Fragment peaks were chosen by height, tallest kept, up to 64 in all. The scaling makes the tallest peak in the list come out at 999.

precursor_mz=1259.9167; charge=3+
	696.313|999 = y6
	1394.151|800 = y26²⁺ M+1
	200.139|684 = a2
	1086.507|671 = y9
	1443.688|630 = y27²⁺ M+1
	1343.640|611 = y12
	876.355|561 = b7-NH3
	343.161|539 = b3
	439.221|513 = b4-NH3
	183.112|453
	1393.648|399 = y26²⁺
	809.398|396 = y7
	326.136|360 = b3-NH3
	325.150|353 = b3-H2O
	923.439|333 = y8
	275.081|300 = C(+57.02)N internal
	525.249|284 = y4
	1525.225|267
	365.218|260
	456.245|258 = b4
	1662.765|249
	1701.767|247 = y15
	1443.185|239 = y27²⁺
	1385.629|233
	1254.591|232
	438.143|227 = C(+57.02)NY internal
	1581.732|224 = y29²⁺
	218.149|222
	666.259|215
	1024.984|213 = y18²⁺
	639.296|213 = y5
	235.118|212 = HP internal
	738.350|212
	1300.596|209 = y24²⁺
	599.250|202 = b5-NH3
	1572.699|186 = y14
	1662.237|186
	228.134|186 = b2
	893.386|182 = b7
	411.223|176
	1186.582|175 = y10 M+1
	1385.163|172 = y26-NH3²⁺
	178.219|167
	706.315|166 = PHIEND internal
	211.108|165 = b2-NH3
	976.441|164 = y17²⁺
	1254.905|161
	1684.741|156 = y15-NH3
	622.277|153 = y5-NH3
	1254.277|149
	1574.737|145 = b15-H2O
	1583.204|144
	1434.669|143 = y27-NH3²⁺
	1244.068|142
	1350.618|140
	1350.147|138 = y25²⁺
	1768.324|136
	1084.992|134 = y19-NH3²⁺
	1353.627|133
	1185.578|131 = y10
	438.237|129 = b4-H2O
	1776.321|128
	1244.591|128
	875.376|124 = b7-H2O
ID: QVDLC(+57.02)NYVSVNGATAHPHIENDGTVYNIGNC(+71.04)FGK, probability 70%; or another sequence or form, probability 30%
Observed mass: 3776.728 Da

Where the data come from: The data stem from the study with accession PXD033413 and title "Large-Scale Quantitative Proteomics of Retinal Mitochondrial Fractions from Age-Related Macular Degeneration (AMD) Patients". Biological source: Homo sapiens. Sample details: material: retinal pigment epithelium, organelle-enriched fraction; clinical group: early AMD (Minnesota Grading System stage 2). Digestion enzyme: trypsin. Mass spectrometer: Orbitrap Fusion Lumos.